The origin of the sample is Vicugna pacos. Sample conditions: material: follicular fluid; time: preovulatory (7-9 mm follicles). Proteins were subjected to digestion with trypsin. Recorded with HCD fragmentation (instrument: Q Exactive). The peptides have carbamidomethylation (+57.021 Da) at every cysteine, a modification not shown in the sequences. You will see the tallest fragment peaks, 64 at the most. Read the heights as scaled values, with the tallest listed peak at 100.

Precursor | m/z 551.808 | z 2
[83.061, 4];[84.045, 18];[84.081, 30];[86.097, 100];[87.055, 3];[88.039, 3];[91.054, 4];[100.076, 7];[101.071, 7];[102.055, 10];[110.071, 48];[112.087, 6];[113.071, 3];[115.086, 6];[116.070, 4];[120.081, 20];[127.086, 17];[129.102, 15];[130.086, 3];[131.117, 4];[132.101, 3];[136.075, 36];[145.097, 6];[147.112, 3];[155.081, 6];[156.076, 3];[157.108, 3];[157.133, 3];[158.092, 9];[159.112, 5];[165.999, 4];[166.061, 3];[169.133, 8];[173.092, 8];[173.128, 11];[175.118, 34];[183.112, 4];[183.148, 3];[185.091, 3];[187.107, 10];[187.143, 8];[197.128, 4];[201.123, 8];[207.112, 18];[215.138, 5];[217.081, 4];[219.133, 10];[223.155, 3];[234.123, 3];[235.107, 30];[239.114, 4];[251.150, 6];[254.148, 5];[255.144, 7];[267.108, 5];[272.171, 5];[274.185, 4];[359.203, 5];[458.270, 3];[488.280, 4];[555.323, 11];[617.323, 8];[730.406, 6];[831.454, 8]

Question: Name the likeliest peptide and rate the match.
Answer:
1. ATVTIEELAR | 0.99

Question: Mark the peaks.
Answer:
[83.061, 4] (n/a);[84.045, 18] (imm. E-18);[84.081, 30] (n/a);[86.097, 100] (imm. L/I);[87.055, 3] (n/a);[88.039, 3] (n/a);[91.054, 4] (n/a);[100.076, 7] (n/a);[101.071, 7] (n/a);[102.055, 10] (imm. E);[110.071, 48] (n/a);[112.087, 6] (imm. R-17);[113.071, 3] (n/a);[115.086, 6] (n/a);[116.070, 4] (n/a);[120.081, 20] (n/a);[127.086, 17] (n/a);[129.102, 15] (n/a);[130.086, 3] (n/a);[131.117, 4] (n/a);[132.101, 3] (n/a);[136.075, 36] (n/a);[145.097, 6] (a2);[147.112, 3] (n/a);[155.081, 6] (b2-18);[156.076, 3] (n/a);[157.108, 3] (y1-18);[157.133, 3] (n/a);[158.092, 9] (y1-17);[159.112, 5] (n/a);[165.999, 4] (n/a);[166.061, 3] (n/a);[169.133, 8] (n/a);[173.092, 8] (b2);[173.128, 11] (n/a);[175.118, 34] (y1);[183.112, 4] (n/a);[183.148, 3] (n/a);[185.091, 3] (n/a);[187.107, 10] (n/a);[187.143, 8] (n/a);[197.128, 4] (n/a);[201.123, 8] (n/a);[207.112, 18] (n/a);[215.138, 5] (n/a);[217.081, 4] (n/a);[219.133, 10] (n/a);[223.155, 3] (n/a);[234.123, 3] (n/a);[235.107, 30] (n/a);[239.114, 4] (n/a);[251.150, 6] (n/a);[254.148, 5] (b3-18);[255.144, 7] (n/a);[267.108, 5] (n/a);[272.171, 5] (n/a);[274.185, 4] (n/a);[359.203, 5] (n/a);[458.270, 3] (n/a);[488.280, 4] (y4);[555.323, 11] (n/a);[617.323, 8] (y5);[730.406, 6] (y6);[831.454, 8] (y7)

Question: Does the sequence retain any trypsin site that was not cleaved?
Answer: None present.